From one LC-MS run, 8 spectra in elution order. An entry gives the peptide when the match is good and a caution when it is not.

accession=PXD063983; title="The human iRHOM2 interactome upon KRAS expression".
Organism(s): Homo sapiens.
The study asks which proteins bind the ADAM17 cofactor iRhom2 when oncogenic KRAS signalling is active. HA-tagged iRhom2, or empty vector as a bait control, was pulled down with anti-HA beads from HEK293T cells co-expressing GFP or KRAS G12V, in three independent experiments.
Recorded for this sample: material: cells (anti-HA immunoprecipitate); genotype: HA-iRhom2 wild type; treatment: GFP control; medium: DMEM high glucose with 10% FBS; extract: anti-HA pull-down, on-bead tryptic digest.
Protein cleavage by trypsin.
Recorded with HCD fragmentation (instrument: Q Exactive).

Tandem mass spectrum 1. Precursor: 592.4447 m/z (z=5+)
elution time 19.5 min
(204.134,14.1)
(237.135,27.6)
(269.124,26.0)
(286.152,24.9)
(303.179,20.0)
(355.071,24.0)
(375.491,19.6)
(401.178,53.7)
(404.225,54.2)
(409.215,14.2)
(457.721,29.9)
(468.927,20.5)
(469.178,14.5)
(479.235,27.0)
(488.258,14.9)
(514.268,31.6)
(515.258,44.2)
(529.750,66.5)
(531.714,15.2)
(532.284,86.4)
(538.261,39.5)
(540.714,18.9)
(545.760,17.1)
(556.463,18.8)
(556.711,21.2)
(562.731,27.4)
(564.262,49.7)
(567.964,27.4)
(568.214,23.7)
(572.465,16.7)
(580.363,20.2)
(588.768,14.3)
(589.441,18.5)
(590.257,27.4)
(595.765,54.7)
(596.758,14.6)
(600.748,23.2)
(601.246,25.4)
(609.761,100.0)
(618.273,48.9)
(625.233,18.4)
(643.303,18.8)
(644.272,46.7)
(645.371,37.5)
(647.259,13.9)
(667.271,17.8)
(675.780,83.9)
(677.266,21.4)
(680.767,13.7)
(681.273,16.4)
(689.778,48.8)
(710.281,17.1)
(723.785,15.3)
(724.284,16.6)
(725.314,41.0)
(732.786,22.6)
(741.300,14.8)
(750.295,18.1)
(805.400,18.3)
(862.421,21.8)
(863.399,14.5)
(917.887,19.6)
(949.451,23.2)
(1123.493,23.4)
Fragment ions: none
Suggested sequence: no peptide assigned
Neutral mass: 2957.187 Da

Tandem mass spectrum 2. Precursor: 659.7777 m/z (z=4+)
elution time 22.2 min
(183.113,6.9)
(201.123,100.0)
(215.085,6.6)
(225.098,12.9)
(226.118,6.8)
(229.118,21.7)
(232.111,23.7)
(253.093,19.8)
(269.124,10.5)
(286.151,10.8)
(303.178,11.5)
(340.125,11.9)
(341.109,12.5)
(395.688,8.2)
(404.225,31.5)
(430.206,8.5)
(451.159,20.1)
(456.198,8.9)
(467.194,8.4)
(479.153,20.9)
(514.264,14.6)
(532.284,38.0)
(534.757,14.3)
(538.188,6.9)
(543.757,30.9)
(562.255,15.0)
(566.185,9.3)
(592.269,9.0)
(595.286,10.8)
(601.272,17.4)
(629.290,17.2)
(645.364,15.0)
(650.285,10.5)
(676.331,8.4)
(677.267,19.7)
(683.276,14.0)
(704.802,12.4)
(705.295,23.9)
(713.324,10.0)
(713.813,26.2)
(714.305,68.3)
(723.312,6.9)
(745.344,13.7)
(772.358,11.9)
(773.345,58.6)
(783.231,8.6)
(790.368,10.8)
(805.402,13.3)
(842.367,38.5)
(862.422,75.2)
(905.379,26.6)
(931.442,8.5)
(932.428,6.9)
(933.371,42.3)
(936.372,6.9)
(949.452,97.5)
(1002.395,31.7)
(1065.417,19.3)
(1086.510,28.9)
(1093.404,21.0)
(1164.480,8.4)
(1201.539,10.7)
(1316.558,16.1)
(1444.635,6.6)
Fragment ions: a2 = 201.123, int(HS) = 225.098, b2 = 229.118, int(DH) = 253.093, y2-NH3 = 286.151, y2 = 303.178, int(DHS) = 340.125, y3 = 404.225, b8++ = 467.194, b4 = 514.264, y4 = 532.284, y9-H2O++ = 534.757, y9++ = 543.757, y10-H2O++ = 592.269, y10++ = 601.272, b5 = 629.290, y5 = 645.364, y12-H2O++ = 713.813, y12-NH3++ = 714.305, a7 = 745.344, y13++ = 772.358, b7 = 773.345, y6 = 805.402, y7 = 862.422, a8 = 905.379, y8-H2O = 931.442, y8-NH3 = 932.428, b8 = 933.371, y8 = 949.452, a9 = 1065.417, y9 = 1086.510, b9 = 1093.404, y10 = 1201.539, y11 = 1316.558, y12 = 1444.635
Suggested sequence: DLERDSGC[Carbamidomethyl]C[Carbamidomethyl]VQN[Deamidated]DHSGC[Carbamidomethyl]IQTQR, probable, 90%; alternatively DLERDSGC[Carbamidomethyl]C[Carbamidomethyl]VQ[Deamidated]NDHSGC[Carbamidomethyl]IQTQR, outside chance, 10%
Mods: carbamidomethylation on C8, carbamidomethylation on C9, deamidation on N12 and carbamidomethylation on C17 | Monoisotopic mass: 2635.0809 Da | Cleavages seen: 17 of 21 | Neutral mass: 2635.082 Da

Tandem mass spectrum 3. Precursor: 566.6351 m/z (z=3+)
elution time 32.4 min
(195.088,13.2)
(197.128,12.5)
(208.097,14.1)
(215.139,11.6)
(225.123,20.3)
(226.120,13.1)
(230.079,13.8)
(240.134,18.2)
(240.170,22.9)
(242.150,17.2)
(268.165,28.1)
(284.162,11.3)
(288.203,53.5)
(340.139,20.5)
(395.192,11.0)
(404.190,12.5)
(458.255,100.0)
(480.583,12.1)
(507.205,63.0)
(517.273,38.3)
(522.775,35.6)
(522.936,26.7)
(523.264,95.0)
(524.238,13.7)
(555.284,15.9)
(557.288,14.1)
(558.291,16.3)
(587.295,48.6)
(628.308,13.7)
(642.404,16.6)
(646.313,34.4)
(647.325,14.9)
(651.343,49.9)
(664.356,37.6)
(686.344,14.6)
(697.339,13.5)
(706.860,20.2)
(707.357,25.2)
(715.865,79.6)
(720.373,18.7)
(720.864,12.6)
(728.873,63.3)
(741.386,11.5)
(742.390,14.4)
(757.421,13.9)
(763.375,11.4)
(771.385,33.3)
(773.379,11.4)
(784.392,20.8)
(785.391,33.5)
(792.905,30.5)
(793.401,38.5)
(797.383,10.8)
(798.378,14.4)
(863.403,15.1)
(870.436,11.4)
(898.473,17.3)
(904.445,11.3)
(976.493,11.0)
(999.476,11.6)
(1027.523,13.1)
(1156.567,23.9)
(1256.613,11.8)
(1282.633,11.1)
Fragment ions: none
Suggested sequence: unassigned
Neutral mass: 1696.883 Da

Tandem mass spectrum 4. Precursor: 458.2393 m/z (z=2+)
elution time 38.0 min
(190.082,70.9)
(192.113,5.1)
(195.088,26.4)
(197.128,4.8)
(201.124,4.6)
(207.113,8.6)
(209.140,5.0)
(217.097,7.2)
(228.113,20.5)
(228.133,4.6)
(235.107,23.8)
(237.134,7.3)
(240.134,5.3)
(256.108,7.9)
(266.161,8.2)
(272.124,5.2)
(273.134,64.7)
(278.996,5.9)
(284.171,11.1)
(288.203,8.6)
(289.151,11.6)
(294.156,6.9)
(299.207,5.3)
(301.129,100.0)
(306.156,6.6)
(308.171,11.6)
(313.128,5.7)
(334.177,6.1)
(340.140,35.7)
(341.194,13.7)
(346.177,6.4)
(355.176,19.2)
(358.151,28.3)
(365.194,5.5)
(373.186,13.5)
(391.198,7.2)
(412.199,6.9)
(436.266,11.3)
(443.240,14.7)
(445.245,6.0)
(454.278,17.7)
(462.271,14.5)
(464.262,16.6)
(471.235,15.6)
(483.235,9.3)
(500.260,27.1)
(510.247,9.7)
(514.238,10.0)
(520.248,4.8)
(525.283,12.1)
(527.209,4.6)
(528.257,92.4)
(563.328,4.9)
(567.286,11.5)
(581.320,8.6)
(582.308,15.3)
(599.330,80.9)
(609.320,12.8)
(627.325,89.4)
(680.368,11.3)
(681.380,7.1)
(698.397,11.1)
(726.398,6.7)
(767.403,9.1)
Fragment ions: y2 = 190.082, int(GLG) = 228.133, y3-NH3 = 272.124, a2 = 273.134, y3 = 289.151, b2 = 301.129, int(YGL) = 334.177, b3-H2O = 340.140, b3 = 358.151, int(YGLG) = 391.198, a4 = 443.240, y5 = 445.245, b4 = 471.235, a5 = 500.260, b5-H2O = 510.247, b5 = 528.257, a6 = 599.330, b6-H2O = 609.320, b6 = 627.325, a7 = 698.397, b7 = 726.398
Suggested sequence: HYGLGVVGN, secure, 99%
Mods: none | Monoisotopic mass: 914.4610 Da | Cleavages seen: 6 of 8 | Neutral mass: 914.464 Da

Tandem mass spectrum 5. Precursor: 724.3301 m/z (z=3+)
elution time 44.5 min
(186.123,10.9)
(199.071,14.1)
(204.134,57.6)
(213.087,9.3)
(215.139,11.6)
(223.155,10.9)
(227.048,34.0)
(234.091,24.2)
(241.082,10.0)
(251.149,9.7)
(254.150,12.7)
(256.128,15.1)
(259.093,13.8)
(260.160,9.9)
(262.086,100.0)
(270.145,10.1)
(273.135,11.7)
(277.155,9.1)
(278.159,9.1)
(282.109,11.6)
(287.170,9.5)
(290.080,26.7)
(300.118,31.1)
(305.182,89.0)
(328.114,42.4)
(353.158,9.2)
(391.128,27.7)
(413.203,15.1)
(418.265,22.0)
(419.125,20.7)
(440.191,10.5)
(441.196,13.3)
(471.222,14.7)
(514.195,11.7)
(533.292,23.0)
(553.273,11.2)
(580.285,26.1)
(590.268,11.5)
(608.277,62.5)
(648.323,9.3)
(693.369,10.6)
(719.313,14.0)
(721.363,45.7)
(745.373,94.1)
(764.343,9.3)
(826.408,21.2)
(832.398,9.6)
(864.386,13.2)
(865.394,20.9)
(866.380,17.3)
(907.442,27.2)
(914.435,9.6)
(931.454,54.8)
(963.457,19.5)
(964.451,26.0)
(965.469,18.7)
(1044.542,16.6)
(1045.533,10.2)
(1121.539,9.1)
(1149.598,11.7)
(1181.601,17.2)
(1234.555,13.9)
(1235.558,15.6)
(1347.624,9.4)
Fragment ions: none
Suggested sequence: unassigned
Neutral mass: 2169.968 Da

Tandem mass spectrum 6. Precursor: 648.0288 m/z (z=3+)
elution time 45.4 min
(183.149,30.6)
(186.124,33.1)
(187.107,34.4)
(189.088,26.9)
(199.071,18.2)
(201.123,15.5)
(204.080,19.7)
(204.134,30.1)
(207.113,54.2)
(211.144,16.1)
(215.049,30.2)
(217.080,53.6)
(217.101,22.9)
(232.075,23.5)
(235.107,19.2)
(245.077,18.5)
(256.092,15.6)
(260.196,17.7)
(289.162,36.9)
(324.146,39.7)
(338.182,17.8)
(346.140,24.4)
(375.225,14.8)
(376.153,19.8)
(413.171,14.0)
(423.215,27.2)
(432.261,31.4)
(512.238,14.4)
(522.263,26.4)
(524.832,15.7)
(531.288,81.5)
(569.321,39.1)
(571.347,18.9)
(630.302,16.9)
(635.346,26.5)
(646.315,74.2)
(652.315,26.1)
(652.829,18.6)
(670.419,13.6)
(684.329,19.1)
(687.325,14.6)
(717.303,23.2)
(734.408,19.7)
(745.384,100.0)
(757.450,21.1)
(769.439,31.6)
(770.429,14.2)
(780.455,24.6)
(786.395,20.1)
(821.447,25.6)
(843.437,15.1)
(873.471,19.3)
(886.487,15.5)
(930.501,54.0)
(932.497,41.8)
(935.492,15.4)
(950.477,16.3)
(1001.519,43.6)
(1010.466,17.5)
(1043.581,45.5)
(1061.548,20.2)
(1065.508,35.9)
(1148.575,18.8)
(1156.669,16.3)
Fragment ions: y2 = 289.162, y4 = 531.288, y5 = 646.315, y6 = 745.384, b7 = 786.395, y7 = 930.501, y8 = 1043.581, y9 = 1156.669
Suggested sequence: KQLADETLLK[Carbamidomethyl]VDLENR, uncertain, 40%
Neutral mass: 1941.065 Da

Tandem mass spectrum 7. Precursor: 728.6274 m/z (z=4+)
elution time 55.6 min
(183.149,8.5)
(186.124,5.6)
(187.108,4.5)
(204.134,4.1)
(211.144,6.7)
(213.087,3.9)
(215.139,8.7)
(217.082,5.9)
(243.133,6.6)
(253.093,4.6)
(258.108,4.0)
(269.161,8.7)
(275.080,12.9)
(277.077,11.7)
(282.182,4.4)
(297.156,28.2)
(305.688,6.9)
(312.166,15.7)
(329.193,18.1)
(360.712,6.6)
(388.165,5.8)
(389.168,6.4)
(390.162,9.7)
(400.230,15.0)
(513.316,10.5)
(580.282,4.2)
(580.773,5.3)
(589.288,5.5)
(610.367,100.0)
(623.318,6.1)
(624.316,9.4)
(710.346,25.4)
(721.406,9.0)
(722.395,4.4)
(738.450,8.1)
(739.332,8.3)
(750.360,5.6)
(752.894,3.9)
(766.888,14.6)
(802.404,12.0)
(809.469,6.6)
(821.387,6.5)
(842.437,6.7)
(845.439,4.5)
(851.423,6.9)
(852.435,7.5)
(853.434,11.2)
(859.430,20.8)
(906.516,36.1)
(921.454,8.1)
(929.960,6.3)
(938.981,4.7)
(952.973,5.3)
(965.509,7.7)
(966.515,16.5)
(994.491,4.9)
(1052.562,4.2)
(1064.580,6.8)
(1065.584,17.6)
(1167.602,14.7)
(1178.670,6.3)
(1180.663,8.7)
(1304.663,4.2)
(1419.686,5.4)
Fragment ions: int(PI-CO) = 183.149, int(VS) = 187.108, int(PI) = 211.144, a2 = 215.139, b2 = 243.133, int(DH) = 253.093, int(EQ) = 258.108, int(PLA) = 282.182, int(PAQ) = 297.156, y6++ = 305.688, y3-NH3 = 312.166, y3 = 329.193, y4 = 400.230, y5 = 513.316, y6 = 610.367, b12++ = 710.346, y7-NH3 = 721.406, b13++ = 766.888, b14++ = 802.404, y8 = 809.469, b7 = 842.437, b15++ = 859.430, y9 = 906.516, y17-NH3++ = 921.454, y17++ = 929.960, b10 = 1167.602, b11 = 1304.663, b12 = 1419.686
Suggested sequence: LEQEVSRPIDHDLANWTPAQPLAPGR at M+1, probable, 90%
Mods: none | Monoisotopic mass: 2909.4784 Da | Cleavages seen: 15 of 25 | Neutral mass: 2910.480 Da (M+1 peak)

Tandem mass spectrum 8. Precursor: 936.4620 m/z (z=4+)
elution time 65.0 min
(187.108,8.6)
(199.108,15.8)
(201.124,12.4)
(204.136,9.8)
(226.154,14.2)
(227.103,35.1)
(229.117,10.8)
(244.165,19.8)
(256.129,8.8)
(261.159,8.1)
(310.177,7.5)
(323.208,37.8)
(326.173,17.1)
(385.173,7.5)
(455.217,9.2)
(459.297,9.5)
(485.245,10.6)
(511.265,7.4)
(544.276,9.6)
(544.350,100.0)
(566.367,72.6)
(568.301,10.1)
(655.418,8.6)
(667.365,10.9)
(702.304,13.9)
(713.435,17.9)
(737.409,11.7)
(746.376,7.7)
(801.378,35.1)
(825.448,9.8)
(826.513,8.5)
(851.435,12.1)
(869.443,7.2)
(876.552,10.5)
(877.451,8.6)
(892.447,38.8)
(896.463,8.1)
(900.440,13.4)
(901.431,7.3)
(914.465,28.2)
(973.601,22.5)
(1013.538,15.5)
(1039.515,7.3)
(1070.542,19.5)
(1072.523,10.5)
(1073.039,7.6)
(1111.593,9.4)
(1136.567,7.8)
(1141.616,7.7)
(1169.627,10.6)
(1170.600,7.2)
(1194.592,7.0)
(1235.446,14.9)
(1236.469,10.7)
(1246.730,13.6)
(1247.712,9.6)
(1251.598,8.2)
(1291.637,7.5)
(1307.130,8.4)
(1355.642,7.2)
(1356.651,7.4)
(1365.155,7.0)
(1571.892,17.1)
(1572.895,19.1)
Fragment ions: y2 = 310.177, int(PEEVL) = 568.301, int(PEEVLV) = 667.365, b6 = 702.304, y6 = 737.409, b7 = 801.378, b23+++ = 892.447, b8-H2O = 896.463, b8 = 914.465, b9 = 1013.538, b19++ = 1070.542, y18++ = 1072.523, y19++ = 1136.567, y21++ = 1251.598, y22-H2O++ = 1307.130, b12 = 1356.651
Suggested sequence: M[Oxidation]AKPEEVLVVEN[Deamidated]DQGEVVREFMKDTDSINLYK, uncertain, 60%; alternatively M[Oxidation]AKPEEVLVVENDQGEVVREFMKDTDSINLYK at M+1, outside chance, 10%
Neutral mass: 3741.819 Da